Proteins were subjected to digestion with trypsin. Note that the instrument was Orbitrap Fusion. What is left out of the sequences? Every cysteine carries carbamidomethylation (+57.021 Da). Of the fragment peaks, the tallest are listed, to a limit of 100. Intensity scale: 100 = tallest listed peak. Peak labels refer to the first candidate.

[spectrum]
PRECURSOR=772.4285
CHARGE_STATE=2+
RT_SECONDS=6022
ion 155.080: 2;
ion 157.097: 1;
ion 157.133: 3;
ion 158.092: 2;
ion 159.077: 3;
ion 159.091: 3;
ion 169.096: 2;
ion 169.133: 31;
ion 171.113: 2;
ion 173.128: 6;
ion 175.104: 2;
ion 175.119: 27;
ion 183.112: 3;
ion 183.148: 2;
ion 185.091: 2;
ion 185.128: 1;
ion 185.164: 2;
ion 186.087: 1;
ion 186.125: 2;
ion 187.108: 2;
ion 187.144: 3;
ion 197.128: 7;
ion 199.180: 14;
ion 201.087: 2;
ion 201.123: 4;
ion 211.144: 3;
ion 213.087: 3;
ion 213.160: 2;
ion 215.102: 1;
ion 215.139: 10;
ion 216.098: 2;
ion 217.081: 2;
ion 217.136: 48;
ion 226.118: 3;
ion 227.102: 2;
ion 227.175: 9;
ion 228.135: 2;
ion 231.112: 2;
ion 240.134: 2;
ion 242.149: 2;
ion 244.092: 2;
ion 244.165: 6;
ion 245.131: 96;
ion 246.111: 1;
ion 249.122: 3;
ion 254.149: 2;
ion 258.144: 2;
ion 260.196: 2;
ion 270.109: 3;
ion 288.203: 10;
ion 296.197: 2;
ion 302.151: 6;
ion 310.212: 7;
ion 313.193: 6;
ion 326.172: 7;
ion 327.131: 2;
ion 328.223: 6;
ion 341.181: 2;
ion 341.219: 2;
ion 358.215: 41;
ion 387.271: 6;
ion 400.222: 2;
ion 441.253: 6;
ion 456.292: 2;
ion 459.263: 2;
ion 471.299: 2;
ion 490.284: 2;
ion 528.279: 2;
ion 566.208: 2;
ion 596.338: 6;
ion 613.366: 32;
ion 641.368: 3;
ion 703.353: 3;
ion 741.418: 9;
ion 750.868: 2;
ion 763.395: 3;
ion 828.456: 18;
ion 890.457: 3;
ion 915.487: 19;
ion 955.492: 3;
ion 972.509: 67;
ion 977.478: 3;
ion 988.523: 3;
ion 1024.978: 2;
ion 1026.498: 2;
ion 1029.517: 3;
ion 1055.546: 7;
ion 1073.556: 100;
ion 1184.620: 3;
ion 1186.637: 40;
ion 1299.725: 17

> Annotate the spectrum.
175.119: y(1) +R
288.203: y(2) +L
387.271: y(3) +V
613.366: y(5) +PE
741.418: y(6) +Q
828.456: y(7) +S
915.487: y(8) +S
972.509: y(9) +G
1073.556: y(10) +T
1186.637: y(11) +L
1299.725: y(12) +L
245.131: b(2) +LM
358.215: b(3) +L
471.299: b(4) +L
158.092: y(1)-NH3
596.338: y(5)-NH3
1055.546: y(10)-H2O
528.279: y(10)-H2O^2
217.136: a(2)
159.077: internal TG
185.164: internal VL-CO
187.144: internal LT-CO
197.128: internal LT-H2O
199.180: internal LL-CO
213.160: internal VL
215.139: internal LT
216.098: internal SQ
226.118: internal QP
227.102: internal PE
227.175: internal LL
310.212: internal LLT-H2O
326.172: internal PEV
328.223: internal LLT
459.263: internal MLLT

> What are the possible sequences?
{"LMLLTGSSQPEVLR": "99%"}

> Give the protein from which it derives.
Acetyltransferase, GNAT family (SPO2622, Q5LQ74, Ruegeria pomeroyi), residues 133 to 146.

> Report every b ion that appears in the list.
b2, b3 and b4.